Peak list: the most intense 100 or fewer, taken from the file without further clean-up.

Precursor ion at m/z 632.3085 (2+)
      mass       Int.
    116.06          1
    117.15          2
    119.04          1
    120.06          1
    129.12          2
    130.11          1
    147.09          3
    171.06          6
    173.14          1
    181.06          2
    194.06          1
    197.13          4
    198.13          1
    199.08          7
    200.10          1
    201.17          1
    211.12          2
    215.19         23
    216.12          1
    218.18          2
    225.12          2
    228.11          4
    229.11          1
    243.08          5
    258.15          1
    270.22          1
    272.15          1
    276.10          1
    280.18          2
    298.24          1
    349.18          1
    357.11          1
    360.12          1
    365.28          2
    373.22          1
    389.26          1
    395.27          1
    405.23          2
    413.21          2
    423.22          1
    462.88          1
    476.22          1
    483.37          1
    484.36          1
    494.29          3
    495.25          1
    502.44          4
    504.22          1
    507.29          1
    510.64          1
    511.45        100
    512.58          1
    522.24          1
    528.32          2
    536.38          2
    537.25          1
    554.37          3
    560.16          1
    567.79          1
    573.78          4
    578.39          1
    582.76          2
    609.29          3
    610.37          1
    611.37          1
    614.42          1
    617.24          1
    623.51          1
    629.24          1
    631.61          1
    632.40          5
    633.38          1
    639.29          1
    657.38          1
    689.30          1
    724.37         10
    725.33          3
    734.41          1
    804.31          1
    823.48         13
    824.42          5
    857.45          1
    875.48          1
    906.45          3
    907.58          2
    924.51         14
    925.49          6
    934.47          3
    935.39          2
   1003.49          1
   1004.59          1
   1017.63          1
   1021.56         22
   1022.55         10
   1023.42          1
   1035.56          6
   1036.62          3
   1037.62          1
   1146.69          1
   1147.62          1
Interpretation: ELPTVDDEFAK, 0.99
Mods: none
Mass error: -0.5 ppm
Explained intensity: 66%
Bond coverage: 9 of 10
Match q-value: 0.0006
Organism: Ruminiclostridium cellulolyticum
Order not shown by the fragments: E1-L2
Peaks accounted for: 147.09 is y1 +K, 218.18 is y2 +A, 365.28 is y3 +F, 494.29 is y4 +E, 609.29 is y5 +D, 724.37 is y6 +D, 823.48 is y7 +V, 924.51 is y8 +T, 1021.56 is y9 +P, 511.45 is y9++, 243.08 is b2 +EL, 129.12 is y1-H2O, 906.45 is y8-H2O, 225.12 is b2-H2O, 215.19 is a2, 495.25 is y4 M+1, 610.37 is y5 M+1, 725.33 is y6 M+1, 824.42 is y7 M+1, 907.58 is y8-H2O M+1, 925.49 is y8 M+1, 1022.55 is y9 M+1

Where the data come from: Cell pellets lysed in SDS/DTT buffer at 60 °C, TCA/acetone precipitation, filter-aided sample preparation with Trypsin/LysC digestion; 2D-LC-MS/MS, label-free, on an Orbitrap instrument. Experimental condition: organism: Ruminiclostridium cellulolyticum + Desulfovibrio vulgaris + Methanospirillum hungatei + Methanosaeta concilii; strain: H10 + Hildenborough + JF-1 + GP6; material: cells (quad-culture cell pellet); medium: modified VM medium with 10 g/L cellulose. Digestion was done with trypsin. The spectra come from LTQ Orbitrap Elite, and fragmentation was by HCD. The fragment scans are low resolution (about ±0.5 m/z).